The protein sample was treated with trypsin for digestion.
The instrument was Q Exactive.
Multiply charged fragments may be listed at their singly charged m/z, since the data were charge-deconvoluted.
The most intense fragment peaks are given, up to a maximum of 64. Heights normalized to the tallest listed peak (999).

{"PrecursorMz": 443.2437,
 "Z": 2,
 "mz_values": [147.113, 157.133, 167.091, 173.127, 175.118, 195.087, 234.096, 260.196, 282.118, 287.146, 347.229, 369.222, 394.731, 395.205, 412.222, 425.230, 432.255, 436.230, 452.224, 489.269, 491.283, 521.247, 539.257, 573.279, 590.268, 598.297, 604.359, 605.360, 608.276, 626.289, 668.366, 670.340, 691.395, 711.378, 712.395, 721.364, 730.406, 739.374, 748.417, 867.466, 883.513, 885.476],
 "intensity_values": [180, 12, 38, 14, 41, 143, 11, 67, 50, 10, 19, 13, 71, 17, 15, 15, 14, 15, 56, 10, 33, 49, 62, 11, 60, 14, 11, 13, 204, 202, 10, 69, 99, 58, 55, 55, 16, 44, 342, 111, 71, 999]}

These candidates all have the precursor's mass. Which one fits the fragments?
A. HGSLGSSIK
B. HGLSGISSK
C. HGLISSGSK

Answer: A

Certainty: firm, 99%
Interpreted peaks: 147.113: y1+, 167.091: a2+, 195.087: b2+, 260.196: y2+, 282.118: b3+, 347.229: y3+, 395.205: b4+, 452.224: b5+, 491.283: y5+, 521.247: b6-H2O+, 539.257: b6+, 598.297: a7+, 604.359: y6+, 608.276: b7-H2O+, 626.289: b7+, 691.395: y7+, 711.378: a8+, 721.364: b8-H2O+, 730.406: y8-H2O+, 739.374: b8+, 748.417: y8+, 885.476: parent+